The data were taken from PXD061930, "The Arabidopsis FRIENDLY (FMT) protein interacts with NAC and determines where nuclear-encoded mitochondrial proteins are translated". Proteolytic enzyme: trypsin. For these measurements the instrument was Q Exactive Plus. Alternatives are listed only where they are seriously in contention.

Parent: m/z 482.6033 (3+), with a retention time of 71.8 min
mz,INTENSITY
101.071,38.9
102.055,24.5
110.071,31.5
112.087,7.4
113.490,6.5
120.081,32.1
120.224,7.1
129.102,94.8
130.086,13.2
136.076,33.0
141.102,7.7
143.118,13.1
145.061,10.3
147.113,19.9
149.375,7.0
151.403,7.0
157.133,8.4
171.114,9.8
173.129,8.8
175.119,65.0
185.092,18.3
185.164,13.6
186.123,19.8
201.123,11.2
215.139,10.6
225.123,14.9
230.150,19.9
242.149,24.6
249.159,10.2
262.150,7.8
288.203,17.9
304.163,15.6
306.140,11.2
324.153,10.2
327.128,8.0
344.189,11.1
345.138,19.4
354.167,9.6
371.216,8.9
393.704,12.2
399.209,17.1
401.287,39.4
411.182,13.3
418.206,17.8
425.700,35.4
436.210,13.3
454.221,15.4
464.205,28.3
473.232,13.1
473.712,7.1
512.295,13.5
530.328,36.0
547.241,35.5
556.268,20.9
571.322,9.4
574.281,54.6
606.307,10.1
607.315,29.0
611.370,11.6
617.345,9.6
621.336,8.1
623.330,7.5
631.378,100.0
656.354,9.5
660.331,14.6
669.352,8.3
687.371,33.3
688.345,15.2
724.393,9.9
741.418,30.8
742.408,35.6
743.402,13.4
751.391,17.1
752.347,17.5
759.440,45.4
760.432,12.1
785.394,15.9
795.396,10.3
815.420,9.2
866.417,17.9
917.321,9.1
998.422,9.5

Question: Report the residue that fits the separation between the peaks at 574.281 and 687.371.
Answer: Observed 113.090, residue mass 113.084, matched to leucine or isoleucine (L/I).

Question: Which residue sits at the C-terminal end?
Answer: Arginine, i.e. R.

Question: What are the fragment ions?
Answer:
  101.07 immonium Q
  102.06 immonium E
  112.09 immonium R-NH3
  175.12 y1
  230.15 b2
  288.20 y2
  344.19 b7(2+)
  345.14 int N(+0.98)GTA
  371.22 y6-H2O(2+)
  399.21 b8-H2O(2+)
  401.29 y3
  530.33 y4
  556.27 b6-H2O
  574.28 b6
  631.38 y5
  669.35 b7-H2O
  687.37 b7
  741.42 y6-H2O
  742.41 y6-NH3
  759.44 y6
  815.42 b8

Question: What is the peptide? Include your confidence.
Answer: TKN(+0.98)GTALQTELIR (prob. 0.95)

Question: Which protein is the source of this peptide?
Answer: Phenylalanine ammonia-lyase 2 (PAL2, P45724), residues 123 to 135 (shared; other genes: 1).

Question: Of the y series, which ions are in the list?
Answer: y1, y2, y3, y4, y5 and y6.

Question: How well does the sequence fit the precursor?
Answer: By calculation the m/z is 482.6035, which means an error of -0.3 ppm.

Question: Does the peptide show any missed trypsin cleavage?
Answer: 1 (after K2).